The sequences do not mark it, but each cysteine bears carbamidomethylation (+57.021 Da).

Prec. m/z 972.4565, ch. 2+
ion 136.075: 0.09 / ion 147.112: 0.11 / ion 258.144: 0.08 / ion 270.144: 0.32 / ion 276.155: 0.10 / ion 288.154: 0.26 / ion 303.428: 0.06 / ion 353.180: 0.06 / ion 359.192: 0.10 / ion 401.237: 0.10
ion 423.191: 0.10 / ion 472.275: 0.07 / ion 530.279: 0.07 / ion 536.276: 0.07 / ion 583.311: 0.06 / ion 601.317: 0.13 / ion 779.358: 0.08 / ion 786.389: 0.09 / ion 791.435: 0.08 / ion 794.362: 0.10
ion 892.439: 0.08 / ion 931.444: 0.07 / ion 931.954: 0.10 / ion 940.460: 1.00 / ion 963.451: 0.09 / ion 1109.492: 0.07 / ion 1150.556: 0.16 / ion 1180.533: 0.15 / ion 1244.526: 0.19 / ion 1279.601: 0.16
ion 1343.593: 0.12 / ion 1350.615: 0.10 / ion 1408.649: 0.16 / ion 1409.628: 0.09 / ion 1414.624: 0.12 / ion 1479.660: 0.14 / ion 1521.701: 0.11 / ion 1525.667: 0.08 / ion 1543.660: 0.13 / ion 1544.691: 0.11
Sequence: SSLIEAVAELDEELM[Oxidation]EK and a sodium ion in place of a proton (+21.982 Da), position not fixed by the fragments (90%)
Organism: Bacillus atrophaeus
Neutral mass: 1942.898 Da
Peak annotations: 940.460 (p-CH4SO++), 270.144 (b3-H2O+), 288.154 (b3+), 1244.526 (y10+), 1279.601 (b12+), 1150.556 (b11+), 1408.649 (b13+), 1180.533 (y10-CH4SO+), 1543.660 (y13+), 601.317 (b6+), 1414.624 (y12+), 1343.593 (y11+), 147.112 (y1+), 1521.701 (b14+), 276.155 (y2+), 423.191 (y3+), 401.237 (b4+), 359.192 (y3-CH4SO+), 794.362 (y6+), 963.451 (p-H2O++), 1525.667 (y13-H2O+), 258.144 (y2-H2O+), 1109.492 (y9-CH4SO+), 530.279 (b5+), 536.276 (y4+), 472.275 (y4-CH4SO+), 583.311 (b6-H2O+)

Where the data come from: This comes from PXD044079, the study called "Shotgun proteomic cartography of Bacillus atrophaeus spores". The sample was taken from Bacillus atrophaeus ATCC 9372. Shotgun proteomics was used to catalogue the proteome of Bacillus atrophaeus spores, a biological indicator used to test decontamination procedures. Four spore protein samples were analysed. The proteins were cleaved with trypsin. The spectra were recorded on Q Exactive HF.